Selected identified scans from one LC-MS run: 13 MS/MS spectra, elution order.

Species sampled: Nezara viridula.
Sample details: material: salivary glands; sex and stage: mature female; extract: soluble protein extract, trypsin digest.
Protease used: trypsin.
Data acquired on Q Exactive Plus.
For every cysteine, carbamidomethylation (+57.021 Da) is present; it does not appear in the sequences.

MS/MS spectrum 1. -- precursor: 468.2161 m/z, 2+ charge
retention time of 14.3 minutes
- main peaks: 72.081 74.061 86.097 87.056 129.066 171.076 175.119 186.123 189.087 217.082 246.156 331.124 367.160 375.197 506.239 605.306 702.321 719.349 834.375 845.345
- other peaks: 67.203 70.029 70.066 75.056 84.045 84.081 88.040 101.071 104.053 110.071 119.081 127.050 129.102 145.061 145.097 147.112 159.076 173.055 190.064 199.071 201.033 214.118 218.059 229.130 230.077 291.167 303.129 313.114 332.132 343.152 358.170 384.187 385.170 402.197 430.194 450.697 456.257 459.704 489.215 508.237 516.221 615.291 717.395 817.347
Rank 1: TDNVMEAR
Estimated confidence: very strong, 99%
Formula: C36H62N12O15S
Monoisotopic mass: 934.4178 Da
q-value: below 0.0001
Protein match: K Homology domain-containing protein (NEZAVI_LOCUS5212, A0A9P0H3T1)
Residues: 106-113
Taxon: Nezara viridula
Observed mass: 934.418 Da
Annotation: 72.081 imm(V), 74.061 a1, 84.045 imm(E-H2O), 87.056 imm(N), 88.040 imm(D), 104.053 imm(M), 175.119 y1, 186.123 internal-NV-CO, 189.087 a2, 199.071 b2-H2O, 214.118 internal-NV, 217.082 b2, 229.130 y2-NH3, 230.077 internal-DN, 246.156 y2, 303.129 a3, 313.114 b3-H2O, 331.124 b3, 358.170 y3-NH3, 375.197 y3, 402.197 a4, 430.194 b4, 459.704 prec-NH3^2, 489.215 y4-NH3, 506.239 y4, 605.306 y5, 702.321 y6-NH3, 719.349 y6, 817.347 y7-NH3, 834.375 y7

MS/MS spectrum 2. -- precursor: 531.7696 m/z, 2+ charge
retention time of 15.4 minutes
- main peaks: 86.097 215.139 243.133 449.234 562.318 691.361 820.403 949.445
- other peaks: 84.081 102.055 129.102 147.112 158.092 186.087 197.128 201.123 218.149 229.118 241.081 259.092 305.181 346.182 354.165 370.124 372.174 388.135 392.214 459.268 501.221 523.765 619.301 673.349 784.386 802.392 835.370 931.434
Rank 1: IEEELGSSAK
Estimated confidence: very strong, 99%
Formula: C44H75N11O19
Monoisotopic mass: 1061.5241 Da
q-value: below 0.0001
Protein match: Enolase (NEZAVI_LOCUS12831, A0A9P0HMG5)
Residues: 431-440
Taxon: Nezara viridula
Observed mass: 1061.525 Da
Annotation: 84.081 imm(K-NH3), 86.097 imm(L/I), 102.055 imm(E), 129.102 y1-H2O, 147.112 y1, 201.123 y2-NH3, 215.139 a2, 218.149 y2, 241.081 internal-EE-H2O, 243.133 b2, 259.092 internal-EE, 305.181 y3, 346.182 y7^2, 354.165 b3-H2O, 370.124 internal-EEE-H2O, 372.174 b3, 388.135 internal-EEE, 392.214 y4, 449.234 y5, 501.221 b4, 562.318 y6, 673.349 y7-H2O, 691.361 y7, 802.392 y8-H2O, 820.403 y8, 931.434 y9-H2O, 949.445 y9

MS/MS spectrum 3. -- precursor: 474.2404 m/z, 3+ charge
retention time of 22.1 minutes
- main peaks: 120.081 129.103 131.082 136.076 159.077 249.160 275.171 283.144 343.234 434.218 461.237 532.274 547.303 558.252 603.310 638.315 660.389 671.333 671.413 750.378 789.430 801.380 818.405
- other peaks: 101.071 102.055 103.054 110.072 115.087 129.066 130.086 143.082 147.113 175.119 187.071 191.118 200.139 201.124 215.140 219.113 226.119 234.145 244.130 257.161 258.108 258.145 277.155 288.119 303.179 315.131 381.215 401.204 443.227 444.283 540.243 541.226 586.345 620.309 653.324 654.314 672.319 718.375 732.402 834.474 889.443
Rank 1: KDAQDLFAAGEQK
Estimated confidence: very strong, 99%
Formula: C61H97N17O22
Monoisotopic mass: 1419.6994 Da
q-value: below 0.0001
Protein match: Annexin (NEZAVI_LOCUS11755, A0A9P0HKE9)
Residues: 180-192
Taxon: Nezara viridula
Observed mass: 1419.699 Da
Annotation: 101.071 imm(Q), 102.055 imm(E), 115.087 internal-AA-CO, 120.081 imm(F), 129.066 internal-AG, 129.103 y1-H2O, 130.086 y1-NH3, 143.082 internal-AA, 147.113 y1, 159.077 internal-DA-CO, 187.071 internal-DA, 191.118 internal-FA-CO, 219.113 internal-FA, 226.119 b2-H2O, 244.130 b2, 257.161 y2-H2O, 258.108 internal-EQ, 258.145 y2-NH3, 275.171 y2, 315.131 internal-DAQ, 443.227 b4, 461.237 y4, 532.274 y5, 540.243 b5-H2O, 541.226 b5-NH3, 558.252 b5, 603.310 y6, 653.324 b6-H2O, 654.314 b6-NH3, 671.333 b6, 750.378 y7, 801.380 b7-NH3, 818.405 b7, 889.443 b8

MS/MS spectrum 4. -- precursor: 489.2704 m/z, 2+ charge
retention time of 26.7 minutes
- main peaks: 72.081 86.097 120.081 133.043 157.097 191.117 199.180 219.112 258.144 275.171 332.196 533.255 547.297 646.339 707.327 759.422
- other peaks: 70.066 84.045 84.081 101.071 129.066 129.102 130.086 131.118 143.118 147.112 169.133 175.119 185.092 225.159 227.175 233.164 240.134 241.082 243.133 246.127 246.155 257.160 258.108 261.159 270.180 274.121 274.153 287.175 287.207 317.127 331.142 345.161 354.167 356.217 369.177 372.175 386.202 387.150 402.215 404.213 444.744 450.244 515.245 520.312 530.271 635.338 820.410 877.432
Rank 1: AGTLDPYLK
Estimated confidence: strong, 90%
Formula: C45H72N10O14
Monoisotopic mass: 976.5229 Da
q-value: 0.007
Protein match: Protein disulfide-isomerase (NEZAVI_LOCUS3568, A0A9P0H442)
Residues: 346-354
Taxon: Nezara viridula
Observed mass: 976.526 Da
Annotation: 70.066 imm(P), 84.081 imm(K-NH3), 86.097 imm(L/I), 101.071 a2, 129.066 b2, 129.102 y1-H2O, 130.086 y1-NH3, 147.112 y1, 444.744 y8-H2O^2, 520.312 y4, 635.338 y5
Probably mixed in: VGLCPGFAR, charge 2, m/z 488.76; its peaks: 157.097 b2, 175.119 y1, 246.155 y2, 270.180 b3, 450.244 y4, 547.297 y5, 707.327 y6, 820.410 y7, 877.432 y8

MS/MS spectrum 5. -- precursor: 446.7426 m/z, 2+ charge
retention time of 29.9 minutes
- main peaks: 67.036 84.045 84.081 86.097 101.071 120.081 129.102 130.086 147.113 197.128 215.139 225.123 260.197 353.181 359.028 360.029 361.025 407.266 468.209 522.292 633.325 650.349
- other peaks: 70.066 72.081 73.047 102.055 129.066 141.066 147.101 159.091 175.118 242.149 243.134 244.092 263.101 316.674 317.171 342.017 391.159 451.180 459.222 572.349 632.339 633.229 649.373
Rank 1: ELQDFIK
Estimated confidence: very strong, 99%
Formula: C41H65N9O13
Monoisotopic mass: 891.4702 Da
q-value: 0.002
Protein match: Protein disulfide-isomerase (NEZAVI_LOCUS3568, A0A9P0H442)
Residues: 459-465
Taxon: Nezara viridula
Observed mass: 891.471 Da
Annotation: 84.045 imm(E-H2O), 84.081 imm(K-NH3), 86.097 imm(L/I), 101.071 imm(Q), 102.055 a1, 120.081 imm(F), 129.102 y1-H2O, 130.086 y1-NH3, 147.113 y1, 215.139 a2, 225.123 b2-H2O, 242.149 internal-LQ, 243.134 b2, 244.092 internal-QD, 260.197 y2, 263.101 internal-DF, 316.674 y5-H2O^2, 353.181 b3-H2O, 391.159 internal-QDF, 407.266 y3, 468.209 b4-H2O, 522.292 y4, 632.339 y5-H2O, 633.325 y5-NH3, 650.349 y5

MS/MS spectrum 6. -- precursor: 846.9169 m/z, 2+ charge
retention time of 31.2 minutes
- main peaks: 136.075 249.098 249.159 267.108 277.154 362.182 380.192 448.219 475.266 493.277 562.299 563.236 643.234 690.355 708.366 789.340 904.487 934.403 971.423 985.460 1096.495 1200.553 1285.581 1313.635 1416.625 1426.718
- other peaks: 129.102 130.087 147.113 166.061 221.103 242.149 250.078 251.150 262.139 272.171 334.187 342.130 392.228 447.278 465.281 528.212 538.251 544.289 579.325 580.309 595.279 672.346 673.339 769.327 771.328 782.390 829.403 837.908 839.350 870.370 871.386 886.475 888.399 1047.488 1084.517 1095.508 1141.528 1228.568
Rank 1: EHLLSQPVPEDWDK
Estimated confidence: very strong, 99%
Formula: C76H113N19O25
Monoisotopic mass: 1691.8155 Da
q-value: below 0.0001
Protein match: Protein disulfide-isomerase (NEZAVI_LOCUS9495, A0A9P0HDX3)
Residues: 354-367
Taxon: Nezara viridula
Observed mass: 1691.819 Da
Annotation: 129.102 y1-H2O, 130.087 y1-NH3, 147.113 y1, 249.098 b2-H2O, 251.150 internal-HL, 262.139 y2, 267.108 b2, 342.130 internal-PED, 362.182 b3-H2O, 380.192 b3, 448.219 y3, 465.281 a4, 475.266 b4-H2O, 493.277 b4, 528.212 internal-PEDW, 538.251 internal-PVPED, 562.299 b5-H2O, 580.309 b5, 643.234 internal-PEDWD, 690.355 b6-H2O, 708.366 b6, 771.328 y6-H2O, 782.390 y13^2, 789.340 y6, 837.908 prec-H2O^2, 871.386 y7-NH3, 886.475 b8-H2O, 904.487 b8, 985.460 y8, 1095.508 y9-H2O, 1096.495 y9-NH3, 1200.553 y10, 1313.635 y11, 1426.718 y12

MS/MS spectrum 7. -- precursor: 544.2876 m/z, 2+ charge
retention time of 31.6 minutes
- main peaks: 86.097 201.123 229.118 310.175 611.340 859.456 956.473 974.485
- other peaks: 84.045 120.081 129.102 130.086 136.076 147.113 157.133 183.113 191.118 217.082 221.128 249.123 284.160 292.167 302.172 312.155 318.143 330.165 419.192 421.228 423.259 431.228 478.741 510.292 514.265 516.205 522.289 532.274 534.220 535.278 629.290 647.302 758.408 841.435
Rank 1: IDTFTSIYK
Estimated confidence: very strong, 99%
Formula: C51H78N10O16
Monoisotopic mass: 1086.5597 Da
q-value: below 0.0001
Protein match: 40S ribosomal protein S7 (NEZAVI_LOCUS4022, A0A9P0H0Z7)
Residues: 168-176
Taxon: Nezara viridula
Observed mass: 1086.561 Da
Annotation: 86.097 imm(L/I), 120.081 imm(F), 129.102 y1-H2O, 130.086 y1-NH3, 136.076 imm(Y), 147.113 y1, 201.123 a2, 217.082 internal-DT, 221.128 internal-TF-CO, 229.118 b2, 249.123 internal-TF, 292.167 y2-H2O, 302.172 a3, 310.175 y2, 312.155 b3-H2O, 330.165 b3, 421.228 y7-H2O^2, 423.259 y3, 478.741 y8-H2O^2, 510.292 y4, 535.278 prec-H2O^2, 611.340 y5, 647.302 b6-H2O, 758.408 y6, 859.456 y7, 956.473 y8-H2O, 974.485 y8

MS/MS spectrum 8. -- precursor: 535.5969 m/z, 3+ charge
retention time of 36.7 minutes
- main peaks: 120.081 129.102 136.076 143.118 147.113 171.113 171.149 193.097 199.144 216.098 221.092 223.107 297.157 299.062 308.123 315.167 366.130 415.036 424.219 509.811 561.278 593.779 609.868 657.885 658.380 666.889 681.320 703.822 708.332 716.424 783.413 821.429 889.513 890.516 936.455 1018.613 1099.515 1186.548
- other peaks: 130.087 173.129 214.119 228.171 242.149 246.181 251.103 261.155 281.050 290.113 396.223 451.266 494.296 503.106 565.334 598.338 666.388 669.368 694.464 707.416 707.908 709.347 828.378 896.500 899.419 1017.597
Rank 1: VVGYSYDLFHYNK
Estimated confidence: very strong, 99%
Formula: C77H105N17O21
Monoisotopic mass: 1603.7671 Da
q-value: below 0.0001
Protein match: Uncharacterized protein (NEZAVI_LOCUS13872, A0A9P0MW20)
Residues: 99-111
Taxon: Nezara viridula
Observed mass: 1603.769 Da
Annotation: 120.081 imm(F), 129.102 y1-H2O, 130.087 y1-NH3, 136.076 imm(Y), 147.113 y1, 171.149 a2, 199.144 b2, 228.171 a3, 261.155 y2, 290.113 internal-GYS-H2O, 308.123 internal-GYS, 366.130 internal-SYD, 424.219 y3, 561.278 y4, 593.779 y9^2, 703.822 y11^2, 821.429 y6, 936.455 y7, 1099.515 y8, 1186.548 y9

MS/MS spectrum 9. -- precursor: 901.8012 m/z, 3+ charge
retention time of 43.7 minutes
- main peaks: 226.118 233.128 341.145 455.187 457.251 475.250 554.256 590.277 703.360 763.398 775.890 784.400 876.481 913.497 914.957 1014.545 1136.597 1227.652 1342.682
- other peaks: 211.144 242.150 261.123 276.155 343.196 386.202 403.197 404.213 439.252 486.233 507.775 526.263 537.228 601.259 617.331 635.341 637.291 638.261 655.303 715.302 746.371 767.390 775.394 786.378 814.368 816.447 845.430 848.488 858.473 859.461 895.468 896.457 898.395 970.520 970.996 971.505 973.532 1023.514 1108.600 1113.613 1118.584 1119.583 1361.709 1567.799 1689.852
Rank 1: KYETLQIPYPQDNVTPLIDAQEK
Estimated confidence: very strong, 99%
Formula: C122H191N29O40
Monoisotopic mass: 2702.3803 Da
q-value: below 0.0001
Protein match: ATP synthase subunit d, mitochondrial (NEZAVI_LOCUS8225, A0A9P0HAY4)
Residues: 73-95
Taxon: Nezara viridula
Observed mass: 2702.382 Da
Annotation: 211.144 internal-IP, 226.118 internal-PQ, 233.128 internal-PY-CO, 242.150 internal-LQ, 261.123 internal-PY, 276.155 y2, 341.145 internal-PQD, 343.196 internal-TLQ, 386.202 y3-H2O, 403.197 b3-H2O, 404.213 y3, 439.252 internal-PLID, 455.187 internal-PQDN, 457.251 y8^2, 475.250 y4, 486.233 internal-PYPQ, 507.775 y9^2, 554.256 internal-PQDNV, 590.277 y5, 601.259 internal-PYPQD, 617.331 b10^2, 635.341 b5, 655.303 internal-PQDNVT, 703.360 y6, 715.302 internal-PYPQDN, 746.371 b6-NH3, 763.398 b6, 775.394 y14-H2O^2, 775.890 y14-NH3^2, 784.400 y14^2, 816.447 y7, 845.430 b14^2, 848.488 a7, 858.473 b7-H2O, 859.461 b7-NH3, 876.481 b7, 913.497 y8, 970.996 y17^2, 971.505 y17^2+i, 973.532 b8, 1014.545 y9, 1108.600 a9, 1113.613 y10, 1118.584 b9-H2O, 1119.583 b9-H2O+i, 1136.597 b9, 1227.652 y11, 1342.682 y12, 1361.709 b11, 1567.799 y14, 1689.852 b14

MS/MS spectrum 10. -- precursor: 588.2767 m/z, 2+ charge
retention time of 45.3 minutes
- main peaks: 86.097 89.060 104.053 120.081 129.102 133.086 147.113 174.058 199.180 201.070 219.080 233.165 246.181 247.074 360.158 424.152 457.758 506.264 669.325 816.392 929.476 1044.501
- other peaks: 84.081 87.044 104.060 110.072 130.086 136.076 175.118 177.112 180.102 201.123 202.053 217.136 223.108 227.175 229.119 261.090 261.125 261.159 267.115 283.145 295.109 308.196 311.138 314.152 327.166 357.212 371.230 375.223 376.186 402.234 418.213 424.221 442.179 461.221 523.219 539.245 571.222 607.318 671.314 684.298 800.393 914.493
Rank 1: MDLFYMEVK
Estimated confidence: very strong, 99%
Formula: C54H82N10O15S2
Monoisotopic mass: 1174.5403 Da
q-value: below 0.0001
Protein match: Eukaryotic translation initiation factor 5 (NEZAVI_LOCUS10206, A0A9P0HFR4)
Residues: 245-253
Taxon: Nezara viridula
Observed mass: 1174.539 Da
Annotation: 84.081 imm(K-NH3), 86.097 imm(L/I), 104.053 imm(M), 120.081 imm(F), 129.102 y1-H2O, 130.086 y1-NH3, 136.076 imm(Y), 147.113 y1, 201.123 internal-DL-CO, 219.080 a2, 229.119 internal-DL, 233.165 internal-LF-CO, 246.181 y2, 247.074 b2, 261.090 internal-ME, 261.159 internal-LF, 267.115 internal-YM-CO, 283.145 internal-FY-CO, 295.109 internal-YM, 311.138 internal-FY, 357.212 y3-H2O, 360.158 b3, 375.223 y3, 376.186 internal-DLF, 424.152 internal-YME, 424.221 internal-LFY, 442.179 internal-FYM, 506.264 y4, 523.219 internal-YMEV, 539.245 internal-DLFY, 571.222 internal-FYME, 669.325 y5, 816.392 y6, 929.476 y7, 1044.501 y8

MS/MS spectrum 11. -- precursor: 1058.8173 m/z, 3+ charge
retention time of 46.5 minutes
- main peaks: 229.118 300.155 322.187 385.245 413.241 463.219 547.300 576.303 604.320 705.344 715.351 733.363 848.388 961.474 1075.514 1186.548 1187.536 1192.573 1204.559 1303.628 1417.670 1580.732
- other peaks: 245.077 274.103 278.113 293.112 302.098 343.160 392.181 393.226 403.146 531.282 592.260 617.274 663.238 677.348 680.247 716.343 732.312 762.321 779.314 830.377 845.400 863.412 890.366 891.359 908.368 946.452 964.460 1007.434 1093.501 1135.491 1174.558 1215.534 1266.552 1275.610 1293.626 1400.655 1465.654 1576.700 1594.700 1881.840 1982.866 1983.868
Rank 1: LDALYEGTTEVTGDEYNVENLDEGPGAFR
Estimated confidence: very strong, 99%
Formula: C137H204N34O53
Monoisotopic mass: 3173.4313 Da
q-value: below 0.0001
Protein match: Large ribosomal subunit protein uL18 (NEZAVI_LOCUS10697, A0A9P0HGZ5)
Residues: 115-143
Taxon: Nezara viridula
Observed mass: 3173.430 Da
Annotation: 229.118 b2, 245.077 internal-DE, 274.103 internal-TGD, 278.113 internal-YN, 293.112 internal-YE, 300.155 b3, 302.098 internal-GDE, 322.187 y2, 343.160 internal-NVE, 385.245 a4, 393.226 y3, 403.146 internal-TGDE, 413.241 b4, 463.219 internal-DALY, 547.300 y5, 576.303 b5, 604.320 y6, 677.348 a6, 705.344 b6, 715.351 y7-H2O, 716.343 y7-NH3, 733.363 y7, 830.377 y8-H2O, 845.400 b8-H2O, 848.388 y8, 863.412 b8, 946.452 b9-H2O, 961.474 y9, 964.460 b9, 1075.514 y10, 1093.501 b10, 1174.558 b11-H2O, 1186.548 y11-H2O, 1187.536 y11-NH3, 1192.573 b11, 1204.559 y11, 1275.610 b12-H2O, 1293.626 b12, 1303.628 y12, 1400.655 y13-NH3, 1417.670 y13, 1576.700 b15-H2O, 1580.732 y14, 1594.700 b15, 1881.840 y17, 1982.866 y18, 1983.868 y18+i

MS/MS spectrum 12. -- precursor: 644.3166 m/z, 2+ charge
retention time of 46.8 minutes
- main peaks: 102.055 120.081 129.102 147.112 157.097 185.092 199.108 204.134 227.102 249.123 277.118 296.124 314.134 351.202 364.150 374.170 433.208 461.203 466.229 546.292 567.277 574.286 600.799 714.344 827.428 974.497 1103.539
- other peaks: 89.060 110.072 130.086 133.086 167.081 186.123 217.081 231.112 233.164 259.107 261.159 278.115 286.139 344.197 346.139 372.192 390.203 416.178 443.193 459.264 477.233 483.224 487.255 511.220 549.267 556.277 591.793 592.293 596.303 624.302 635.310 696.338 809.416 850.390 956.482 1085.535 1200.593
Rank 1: SPEFIFTDFGK
Estimated confidence: very strong, 99%
Formula: C62H86N12O18
Monoisotopic mass: 1286.6183 Da
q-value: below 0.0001
Protein match: E1 ubiquitin-activating enzyme (NEZAVI_LOCUS12455, A0A9P0MUI2)
Residues: 312-322
Taxon: Nezara viridula
Observed mass: 1286.619 Da
Annotation: 102.055 imm(E), 120.081 imm(F), 129.102 y1-H2O, 130.086 y1-NH3, 147.112 y1, 157.097 a2, 167.081 b2-H2O, 185.092 b2, 186.123 y2-H2O, 199.108 internal-PE-CO, 204.134 y2, 217.081 internal-TD, 227.102 internal-PE, 231.112 internal-FT-H2O, 233.164 internal-FI-CO, 249.123 internal-FT, 259.107 internal-EF-H2O, 261.159 internal-FI, 277.118 internal-EF, 286.139 a3, 296.124 b3-H2O, 314.134 b3, 346.139 internal-FTD-H2O, 351.202 y3, 364.150 internal-FTD, 372.192 internal-EFI-H2O, 374.170 internal-PEF, 390.203 internal-EFI, 433.208 a4, 443.193 b4-H2O, 461.203 b4, 466.229 y4, 477.233 internal-IFTD, 487.255 internal-PEFI, 511.220 internal-FTDF, 546.292 a5, 549.267 y5-H2O, 556.277 b5-H2O, 567.277 y5, 574.286 b5, 591.793 y10-H2O^2, 592.293 y10-H2O^2+i, 600.799 y10^2, 635.310 prec-H2O^2, 696.338 y6-H2O, 714.344 y6, 809.416 y7-H2O, 827.428 y7, 956.482 y8-H2O, 974.497 y8, 1085.535 y9-H2O, 1103.539 y9, 1200.593 y10

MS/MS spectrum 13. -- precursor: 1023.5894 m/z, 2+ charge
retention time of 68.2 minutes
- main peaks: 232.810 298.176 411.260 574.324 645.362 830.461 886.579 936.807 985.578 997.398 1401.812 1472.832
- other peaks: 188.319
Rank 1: SPIIYAPSMTVPVLFLLGK
Estimated confidence: strong, 90%
Formula: C99H160N20O24S
Monoisotopic mass: 2045.1635 Da
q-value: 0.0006
Protein match: acylaminoacyl-peptidase (NEZAVI_LOCUS8065, A0A9P0MMM0)
Residues: 638-656
Taxon: Nezara viridula
Observed mass: 2045.164 Da
Annotation: 298.176 b3, 411.260 b4, 574.324 b5, 645.362 b6, 886.579 y8, 1401.812 y13, 1472.832 y14